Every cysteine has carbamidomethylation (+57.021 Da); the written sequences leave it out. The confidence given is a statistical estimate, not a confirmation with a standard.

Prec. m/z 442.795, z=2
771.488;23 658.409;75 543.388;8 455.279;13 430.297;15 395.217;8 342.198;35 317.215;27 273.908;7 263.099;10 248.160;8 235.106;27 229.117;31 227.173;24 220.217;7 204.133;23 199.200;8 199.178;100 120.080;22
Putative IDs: {"LIDLLLGK": "tentative", "LLDLIIGK": "tentative"}
Leucine and isoleucine cannot be told apart here.
Annotated peaks under the best match:
mz,ion
199.178,a(2)+
204.133,y(2)+
227.173,b(2)+
229.117,int ID
317.215,y(3)+
342.198,b(3)+
430.297,y(4)+
455.279,b(4)+
543.388,y(5)+
658.409,y(6)+
771.488,y(7)+

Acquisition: Proteins were digested with trypsin. How were the spectra acquired? On Orbitrap Exploris 480, using HCD.